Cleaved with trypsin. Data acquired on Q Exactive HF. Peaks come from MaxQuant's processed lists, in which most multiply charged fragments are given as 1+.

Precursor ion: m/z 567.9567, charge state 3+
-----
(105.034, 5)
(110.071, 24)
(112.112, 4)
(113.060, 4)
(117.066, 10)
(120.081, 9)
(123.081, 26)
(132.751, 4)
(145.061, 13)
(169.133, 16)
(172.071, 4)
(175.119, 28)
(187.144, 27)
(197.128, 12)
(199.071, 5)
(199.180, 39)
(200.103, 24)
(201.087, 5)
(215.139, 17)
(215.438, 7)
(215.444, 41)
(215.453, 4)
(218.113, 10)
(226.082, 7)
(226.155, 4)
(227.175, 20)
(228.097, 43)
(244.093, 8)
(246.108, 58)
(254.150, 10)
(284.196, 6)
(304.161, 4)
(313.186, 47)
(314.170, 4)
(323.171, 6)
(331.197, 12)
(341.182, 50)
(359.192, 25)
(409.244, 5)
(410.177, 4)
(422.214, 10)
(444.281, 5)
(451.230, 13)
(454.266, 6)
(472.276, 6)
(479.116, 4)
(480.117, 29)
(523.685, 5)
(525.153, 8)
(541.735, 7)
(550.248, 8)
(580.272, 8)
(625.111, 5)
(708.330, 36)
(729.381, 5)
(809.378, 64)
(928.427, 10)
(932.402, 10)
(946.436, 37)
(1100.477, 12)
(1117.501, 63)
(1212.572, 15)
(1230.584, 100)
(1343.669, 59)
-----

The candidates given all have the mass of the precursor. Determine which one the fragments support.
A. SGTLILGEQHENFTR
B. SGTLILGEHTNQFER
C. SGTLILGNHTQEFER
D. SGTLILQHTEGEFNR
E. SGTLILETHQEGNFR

Answer: C
Counting the matched b and y ions gives 8 for A, 10 for B, 14 for C, 8 for D and 8 for E.

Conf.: 99%
Labelled peaks: H immonium at 110.071, a2+ at 117.066, F immonium at 120.081, b2+ at 145.061, int. GN at 172.071, y1+ at 175.119, int. TL-CO at 187.144, int. TL-H2O at 197.128, int. LI-CO at 199.180, int. TL at 215.139, a3+ at 218.113, int. LI at 227.175, b3-H2O+ at 228.097, b3+ at 246.108, int. ILG at 284.196, y2+ at 304.161, a4+ at 331.197, b4-H2O+ at 341.182, b4+ at 359.192, int. GNHT at 410.177, int. LGNH at 422.214, a5+ at 444.281, y3+ at 451.230, b5-H2O+ at 454.266, b5+ at 472.276, y9-H2O++ at 550.248, y4+ at 580.272, y5+ at 708.330, y6+ at 809.378, y7-H2O+ at 928.427, y7+ at 946.436, y9-NH3+ at 1100.477, y9+ at 1117.501, y10-H2O+ at 1212.572, y10+ at 1230.584, y11+ at 1343.669